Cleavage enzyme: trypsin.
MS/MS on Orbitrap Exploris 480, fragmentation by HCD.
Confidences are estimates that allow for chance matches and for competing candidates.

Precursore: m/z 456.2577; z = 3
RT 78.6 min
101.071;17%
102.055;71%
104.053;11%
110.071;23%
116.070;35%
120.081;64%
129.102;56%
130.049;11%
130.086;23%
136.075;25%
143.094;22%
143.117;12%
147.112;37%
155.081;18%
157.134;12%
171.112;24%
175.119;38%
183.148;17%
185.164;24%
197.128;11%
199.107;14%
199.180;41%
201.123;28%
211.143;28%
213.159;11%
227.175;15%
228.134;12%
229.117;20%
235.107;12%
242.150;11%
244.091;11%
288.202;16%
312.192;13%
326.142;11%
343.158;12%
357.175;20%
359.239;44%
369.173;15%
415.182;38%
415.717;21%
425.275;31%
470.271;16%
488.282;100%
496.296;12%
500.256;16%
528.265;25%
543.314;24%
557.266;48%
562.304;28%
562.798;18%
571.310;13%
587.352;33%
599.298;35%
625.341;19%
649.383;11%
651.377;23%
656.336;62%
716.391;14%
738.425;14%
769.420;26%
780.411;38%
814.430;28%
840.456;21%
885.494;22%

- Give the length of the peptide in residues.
  Number of residues: 12.

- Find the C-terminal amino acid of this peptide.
  R, arginine.

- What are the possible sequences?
  IPLTPEEVEALR
Estimated confidence: firm

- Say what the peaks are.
  175.119 [y1], 288.202 [y2], 359.239 [y3], 488.282 [y4], 587.352 [y5], 716.391 [y6], 211.143 [b2], 425.275 [b4], 780.411 [b7], 470.271 [y4-H2O], 183.148 [a2], 312.192 [int PLT], 102.055 [immonium E]